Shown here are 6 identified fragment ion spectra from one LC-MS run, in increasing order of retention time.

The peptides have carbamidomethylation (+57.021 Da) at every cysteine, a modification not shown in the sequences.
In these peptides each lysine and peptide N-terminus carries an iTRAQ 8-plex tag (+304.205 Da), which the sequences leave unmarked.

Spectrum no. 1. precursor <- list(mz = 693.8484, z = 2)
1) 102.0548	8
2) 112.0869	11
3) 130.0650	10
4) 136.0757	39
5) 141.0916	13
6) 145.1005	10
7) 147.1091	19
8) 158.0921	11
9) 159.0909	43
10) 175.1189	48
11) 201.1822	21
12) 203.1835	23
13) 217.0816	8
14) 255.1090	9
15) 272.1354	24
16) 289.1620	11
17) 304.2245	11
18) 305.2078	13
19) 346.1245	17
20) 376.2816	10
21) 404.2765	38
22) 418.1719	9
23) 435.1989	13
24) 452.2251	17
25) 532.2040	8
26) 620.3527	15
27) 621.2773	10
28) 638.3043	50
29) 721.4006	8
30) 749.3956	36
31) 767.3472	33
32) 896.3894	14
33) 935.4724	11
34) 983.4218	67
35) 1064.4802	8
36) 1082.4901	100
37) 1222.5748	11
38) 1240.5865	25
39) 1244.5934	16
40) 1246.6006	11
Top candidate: VSEEWYNR
Posterior probability: 0.99
Chemical formula: C55[13C]7H91N16[15N]O19 | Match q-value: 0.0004 | Residues the ladder does not order: none
Peak annotations:
102.0548  imm. E
112.0869  imm. R-NH3
136.0757  imm. Y
158.0921  y1-NH3
159.0909  imm. W
175.1189  y1
217.0816  int. SE
272.1354  y2-NH3
289.1620  y2
346.1245  int. SEE
376.2816  a1
404.2765  b1
435.1989  y3-NH3
452.2251  y3
532.2040  int. SEEW
620.3527  b3
621.2773  y4-NH3
638.3043  y4
721.4006  a4
749.3956  b4
767.3472  y5
896.3894  y6
935.4724  b5
983.4218  y7

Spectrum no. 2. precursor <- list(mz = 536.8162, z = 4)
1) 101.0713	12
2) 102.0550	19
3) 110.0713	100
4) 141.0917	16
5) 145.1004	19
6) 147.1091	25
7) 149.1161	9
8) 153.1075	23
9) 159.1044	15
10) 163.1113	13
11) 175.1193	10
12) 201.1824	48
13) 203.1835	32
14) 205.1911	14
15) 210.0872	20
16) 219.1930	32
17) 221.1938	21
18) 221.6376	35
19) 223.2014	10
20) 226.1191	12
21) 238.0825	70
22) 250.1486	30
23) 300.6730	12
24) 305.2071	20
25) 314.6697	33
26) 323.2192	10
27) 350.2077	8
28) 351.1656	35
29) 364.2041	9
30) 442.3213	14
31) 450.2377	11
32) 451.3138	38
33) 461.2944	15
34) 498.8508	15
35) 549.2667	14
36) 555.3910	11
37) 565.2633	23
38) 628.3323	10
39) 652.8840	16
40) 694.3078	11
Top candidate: HGEVILENIRPMK
Posterior probability: 0.99
Chemical formula: C81[13C]14H162N26[15N]2O25S | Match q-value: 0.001 | Residues the ladder does not order: L6-M12
Peak annotations:
102.0550  imm. E
110.0713  imm. H
221.6376  b1^2+
250.1486  b2^2+
314.6697  b3^2+
364.2041  b4^2+
451.3138  y1
628.3323  b3
652.8840  y8^2+

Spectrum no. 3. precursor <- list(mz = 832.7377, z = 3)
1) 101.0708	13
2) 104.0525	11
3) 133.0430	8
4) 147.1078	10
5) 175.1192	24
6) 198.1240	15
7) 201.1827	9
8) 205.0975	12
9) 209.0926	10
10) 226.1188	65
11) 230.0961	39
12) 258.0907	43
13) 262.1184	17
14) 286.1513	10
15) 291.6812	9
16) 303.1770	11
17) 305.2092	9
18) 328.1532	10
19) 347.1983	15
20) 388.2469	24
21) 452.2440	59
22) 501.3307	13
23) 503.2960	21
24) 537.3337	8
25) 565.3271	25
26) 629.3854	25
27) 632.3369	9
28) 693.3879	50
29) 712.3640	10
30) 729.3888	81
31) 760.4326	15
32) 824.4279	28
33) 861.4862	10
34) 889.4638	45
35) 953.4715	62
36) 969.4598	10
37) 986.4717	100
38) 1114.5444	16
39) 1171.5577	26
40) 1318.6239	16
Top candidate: M(ox)IQMEPQFGGAPCPETVQR
Posterior probability: 0.99
Chemical formula: C99[13C]7H170N29[15N]O33S3 | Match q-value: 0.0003 | Residues the ladder does not order: P6-Q7, G10-A11, P12-C13, T16-V17
Peak annotations:
101.0708  imm. Q
104.0525  imm. M
133.0430  imm. C(cam)
175.1192  y1
198.1240  int. PQ-CO
205.0975  int. FG
226.1188  int. PQ
230.0961  int. PC-CO
258.0907  int. PC
262.1184  int. FGG
286.1513  y2-NH3
303.1770  y2
452.2440  b1
501.3307  b2-CH4SO
503.2960  y4
537.3337  a2
565.3271  b2
632.3369  y5
693.3879  b3
712.3640  y6-NH3
729.3888  y6
760.4326  b4-CH4SO
824.4279  b4
953.4715  b5
969.4598  y8-NH3
986.4717  y8
1114.5444  y10
1171.5577  y11
1318.6239  y12

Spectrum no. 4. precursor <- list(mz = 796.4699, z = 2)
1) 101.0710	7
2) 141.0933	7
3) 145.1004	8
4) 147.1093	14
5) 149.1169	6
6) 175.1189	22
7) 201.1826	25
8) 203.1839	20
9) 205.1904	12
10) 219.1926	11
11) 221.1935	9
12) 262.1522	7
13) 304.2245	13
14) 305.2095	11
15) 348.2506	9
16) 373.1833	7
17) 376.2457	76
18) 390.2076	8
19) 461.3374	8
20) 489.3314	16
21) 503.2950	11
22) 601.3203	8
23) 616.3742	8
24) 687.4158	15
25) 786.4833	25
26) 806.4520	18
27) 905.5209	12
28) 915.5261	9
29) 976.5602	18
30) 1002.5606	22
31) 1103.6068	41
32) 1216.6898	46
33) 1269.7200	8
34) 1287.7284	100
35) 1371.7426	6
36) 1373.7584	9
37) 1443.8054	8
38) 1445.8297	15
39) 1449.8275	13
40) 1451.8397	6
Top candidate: ALTSEVALLQSR
Posterior probability: 0.99
Chemical formula: C62[13C]7H122N19[15N]O22 | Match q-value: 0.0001 | Residues the ladder does not order: none
Peak annotations:
101.0710  imm. Q
175.1189  y1
262.1522  y2
348.2506  a1
373.1833  y3-NH3
376.2457  b1
390.2076  y3
461.3374  a2
489.3314  b2
503.2950  y4
616.3742  y5
687.4158  y6
786.4833  y7
806.4520  b5
905.5209  b6
915.5261  y8
976.5602  b7
1002.5606  y9
1103.6068  y10
1216.6898  y11

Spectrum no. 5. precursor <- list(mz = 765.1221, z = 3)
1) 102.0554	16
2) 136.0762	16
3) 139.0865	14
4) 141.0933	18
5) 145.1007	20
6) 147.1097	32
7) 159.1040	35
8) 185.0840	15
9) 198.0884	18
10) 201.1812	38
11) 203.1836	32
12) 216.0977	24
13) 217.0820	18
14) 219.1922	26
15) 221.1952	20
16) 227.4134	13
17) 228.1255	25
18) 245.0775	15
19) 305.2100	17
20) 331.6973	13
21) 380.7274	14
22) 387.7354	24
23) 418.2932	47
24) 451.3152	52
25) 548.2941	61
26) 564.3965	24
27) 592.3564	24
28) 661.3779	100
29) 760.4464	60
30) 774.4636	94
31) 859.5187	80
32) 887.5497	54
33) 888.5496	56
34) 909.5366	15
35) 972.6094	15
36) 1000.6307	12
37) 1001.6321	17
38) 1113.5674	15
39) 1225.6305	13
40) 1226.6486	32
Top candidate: NEIIILANTVNTELK
Posterior probability: 0.99
Chemical formula: C88[13C]14H177N25[15N]2O31 | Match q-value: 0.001 | Residues the ladder does not order: N1-E2, A7-E13
Peak annotations:
102.0554  imm. E
305.2100  tag ion
451.3152  y1
548.2941  b2
564.3965  y2
661.3779  b3
760.4464  y11^2+
774.4636  b4
887.5497  b5
888.5496  b5 isotope
1000.6307  b6

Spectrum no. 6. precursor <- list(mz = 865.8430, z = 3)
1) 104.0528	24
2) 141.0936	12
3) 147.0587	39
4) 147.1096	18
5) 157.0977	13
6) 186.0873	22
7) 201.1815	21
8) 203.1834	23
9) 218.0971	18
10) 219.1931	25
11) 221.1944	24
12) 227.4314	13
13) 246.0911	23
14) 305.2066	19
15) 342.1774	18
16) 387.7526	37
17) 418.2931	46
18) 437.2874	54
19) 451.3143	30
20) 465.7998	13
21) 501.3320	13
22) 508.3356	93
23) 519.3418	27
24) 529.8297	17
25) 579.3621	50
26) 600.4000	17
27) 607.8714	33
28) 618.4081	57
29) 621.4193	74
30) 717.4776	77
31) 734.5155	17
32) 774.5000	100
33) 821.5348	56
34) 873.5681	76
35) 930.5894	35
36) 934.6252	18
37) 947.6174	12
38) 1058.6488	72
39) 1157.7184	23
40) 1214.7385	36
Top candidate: ITVLGVGQVGMACAISILGK
Posterior probability: 0.90
Chemical formula: C101[13C]14H203N29[15N]2O31S2 | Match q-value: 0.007 | Residues the ladder does not order: L4-A14, S16-I17
Peak annotations:
104.0528  imm. M
342.1774  int. GVGQ
418.2931  b1
451.3143  y1
501.3320  b2-H2O
508.3356  y2
519.3418  b2
600.4000  b3-H2O
618.4081  b3
621.4193  y3
717.4776  y4-NH3
821.5348  y5
934.6252  y6

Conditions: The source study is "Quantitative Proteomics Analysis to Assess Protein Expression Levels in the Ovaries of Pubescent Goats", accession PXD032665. Species of origin: Capra hircus. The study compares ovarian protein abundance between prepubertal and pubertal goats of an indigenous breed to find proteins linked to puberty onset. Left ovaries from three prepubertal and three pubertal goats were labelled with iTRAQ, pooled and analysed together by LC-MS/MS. Sample details: strain: Anhui white goat; material: ovary; itraq mix: prepubertal and pubertal ovaries. Proteins were digested with trypsin. What were the spectra measured on? Q Exactive HF.